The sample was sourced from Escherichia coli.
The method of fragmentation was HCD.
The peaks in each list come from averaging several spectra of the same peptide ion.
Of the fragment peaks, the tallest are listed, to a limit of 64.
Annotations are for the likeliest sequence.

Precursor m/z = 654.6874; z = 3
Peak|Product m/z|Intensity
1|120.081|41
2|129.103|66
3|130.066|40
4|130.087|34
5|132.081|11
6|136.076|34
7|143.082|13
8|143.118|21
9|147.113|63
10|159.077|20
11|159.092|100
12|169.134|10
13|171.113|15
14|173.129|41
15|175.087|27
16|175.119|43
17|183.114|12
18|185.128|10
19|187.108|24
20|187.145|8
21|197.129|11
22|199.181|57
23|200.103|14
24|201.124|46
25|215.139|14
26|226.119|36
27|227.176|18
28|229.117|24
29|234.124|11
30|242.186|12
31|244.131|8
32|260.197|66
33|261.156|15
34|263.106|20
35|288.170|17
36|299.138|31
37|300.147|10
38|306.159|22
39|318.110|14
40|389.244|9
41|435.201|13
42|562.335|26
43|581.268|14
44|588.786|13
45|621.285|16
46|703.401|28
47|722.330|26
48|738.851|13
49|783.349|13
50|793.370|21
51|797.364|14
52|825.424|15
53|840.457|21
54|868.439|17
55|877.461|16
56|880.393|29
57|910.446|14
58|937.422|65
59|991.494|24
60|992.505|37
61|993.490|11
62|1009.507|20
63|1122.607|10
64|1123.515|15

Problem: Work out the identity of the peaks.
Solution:
129.103: y(1)-H2O
260.197: y(2)
147.113: y(1)
199.181: a(2)
130.087: y(1)-NH3
703.401: y(6)
991.494: b(9)-H2O
840.457: y(7)
1009.507: b(9)
227.176: b(2)
868.439: y(15)^2+
797.364: b(7)
910.446: b(8)
242.186: y(2)-H2O
1122.607: b(10)

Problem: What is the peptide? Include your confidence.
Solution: LIGSHC(cam)EIVLHSLQDLK - high

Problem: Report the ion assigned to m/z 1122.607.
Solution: The ion at m/z 1122.607 is b(10), corresponding to the first 10 residues (LIGSHCEIVL), charge 1+.